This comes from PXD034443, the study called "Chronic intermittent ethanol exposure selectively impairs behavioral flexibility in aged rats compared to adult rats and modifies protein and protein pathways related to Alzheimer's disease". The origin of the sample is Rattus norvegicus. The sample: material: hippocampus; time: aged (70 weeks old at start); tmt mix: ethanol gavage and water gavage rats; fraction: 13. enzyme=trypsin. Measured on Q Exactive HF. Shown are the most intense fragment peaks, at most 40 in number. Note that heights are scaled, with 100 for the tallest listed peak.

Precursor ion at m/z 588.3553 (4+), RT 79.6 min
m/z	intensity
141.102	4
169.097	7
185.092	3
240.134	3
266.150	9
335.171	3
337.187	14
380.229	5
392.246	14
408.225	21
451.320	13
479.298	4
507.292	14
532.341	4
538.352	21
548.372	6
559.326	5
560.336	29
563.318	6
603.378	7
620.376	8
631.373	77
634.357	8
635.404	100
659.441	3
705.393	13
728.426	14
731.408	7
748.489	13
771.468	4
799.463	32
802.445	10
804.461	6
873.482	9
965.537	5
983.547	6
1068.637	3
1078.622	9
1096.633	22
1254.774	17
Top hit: (tmtpro)-SPAAPAPSLPPAAAVLPSK(tmtpro)
Estimated confidence: very strong, 99%
Calculated mass: 2349.3917 Da | Precursor error: +0.2 ppm | Intensity explained: 84% | Backbone bonds with an ion: 11 of 18 | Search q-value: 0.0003 | Species: Rattus norvegicus | Residues the ladder does not order: P2-A3, P7-S8, P10-V15
Assignments:
141.10  internal-PA-CO
169.10  internal-PA
185.09  internal-PS
240.13  internal-PAA
266.15  internal-PAP
337.19  internal-PAAP
392.25  b1
408.23  internal-PAAPA
451.32  y1
507.29  internal-PPAAAV
532.34  a3
538.35  y2
560.34  b3
563.32  internal-PAPSLP
603.38  a4
631.37  b4
635.40  y3
728.43  b5
748.49  y4
771.47  a6
799.46  b6
965.54  b8-H2O
983.55  b8
1068.64  a9
1078.62  b9-H2O
1096.63  b9
1254.77  y10